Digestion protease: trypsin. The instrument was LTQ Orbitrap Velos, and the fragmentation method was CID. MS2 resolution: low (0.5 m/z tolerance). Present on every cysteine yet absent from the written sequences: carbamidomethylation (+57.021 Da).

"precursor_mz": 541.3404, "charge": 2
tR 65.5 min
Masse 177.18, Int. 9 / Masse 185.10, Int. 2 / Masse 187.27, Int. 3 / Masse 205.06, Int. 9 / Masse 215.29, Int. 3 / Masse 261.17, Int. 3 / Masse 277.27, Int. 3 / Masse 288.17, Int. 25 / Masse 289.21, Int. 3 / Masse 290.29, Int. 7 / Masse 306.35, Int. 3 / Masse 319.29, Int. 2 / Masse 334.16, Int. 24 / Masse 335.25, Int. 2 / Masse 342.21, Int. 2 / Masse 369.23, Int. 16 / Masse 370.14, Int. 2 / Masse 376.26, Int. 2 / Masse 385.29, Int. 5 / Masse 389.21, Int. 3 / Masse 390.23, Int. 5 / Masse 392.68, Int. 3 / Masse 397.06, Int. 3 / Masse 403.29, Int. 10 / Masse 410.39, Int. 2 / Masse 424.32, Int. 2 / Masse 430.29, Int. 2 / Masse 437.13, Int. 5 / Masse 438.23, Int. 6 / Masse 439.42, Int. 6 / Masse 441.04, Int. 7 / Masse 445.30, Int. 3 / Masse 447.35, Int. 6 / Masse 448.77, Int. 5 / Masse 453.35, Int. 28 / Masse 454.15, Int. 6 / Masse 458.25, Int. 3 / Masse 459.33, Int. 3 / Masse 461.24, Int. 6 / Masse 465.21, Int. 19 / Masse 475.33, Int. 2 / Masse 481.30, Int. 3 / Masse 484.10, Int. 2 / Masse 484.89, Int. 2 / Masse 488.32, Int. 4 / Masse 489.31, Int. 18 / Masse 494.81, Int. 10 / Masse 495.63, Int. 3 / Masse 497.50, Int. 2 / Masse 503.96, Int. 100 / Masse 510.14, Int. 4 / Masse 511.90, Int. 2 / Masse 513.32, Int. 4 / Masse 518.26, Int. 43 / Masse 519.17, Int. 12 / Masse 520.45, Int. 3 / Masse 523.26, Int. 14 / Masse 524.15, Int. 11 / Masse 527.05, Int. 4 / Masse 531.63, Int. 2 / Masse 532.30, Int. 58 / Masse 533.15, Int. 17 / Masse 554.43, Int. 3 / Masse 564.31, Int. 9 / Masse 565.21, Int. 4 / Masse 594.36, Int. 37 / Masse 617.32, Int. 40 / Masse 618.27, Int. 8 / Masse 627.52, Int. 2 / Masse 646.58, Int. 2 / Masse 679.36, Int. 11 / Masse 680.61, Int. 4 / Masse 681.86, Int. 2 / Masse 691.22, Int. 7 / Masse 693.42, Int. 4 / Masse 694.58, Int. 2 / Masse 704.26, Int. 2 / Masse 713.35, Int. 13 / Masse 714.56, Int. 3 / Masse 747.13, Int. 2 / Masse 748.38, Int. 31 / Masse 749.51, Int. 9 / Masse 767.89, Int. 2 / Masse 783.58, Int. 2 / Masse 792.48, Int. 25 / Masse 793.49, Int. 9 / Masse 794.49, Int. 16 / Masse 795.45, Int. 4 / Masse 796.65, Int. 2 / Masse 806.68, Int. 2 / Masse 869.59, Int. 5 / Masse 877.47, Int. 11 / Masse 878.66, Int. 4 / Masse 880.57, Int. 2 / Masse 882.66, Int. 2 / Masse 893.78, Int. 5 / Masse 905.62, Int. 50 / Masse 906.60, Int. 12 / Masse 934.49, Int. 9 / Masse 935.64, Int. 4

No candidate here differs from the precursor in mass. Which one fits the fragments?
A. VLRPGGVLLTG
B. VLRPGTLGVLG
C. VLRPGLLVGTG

Option A: VLRPGGVLLTG.

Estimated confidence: 0.99
Fragment matches: 177.18: y2, 290.29: y3, 369.23: b3, 370.14: b3 iso1, 385.29: y4-H2O, 403.29: y4, 438.23: a4, 453.35: b9++, 503.96: b10++, 523.26: b5, 532.30: precursor-H2O++, 679.36: b7, 713.35: y8, 792.48: b8, 793.49: b8 iso1, 869.59: y9, 905.62: b9, 906.60: b9 iso1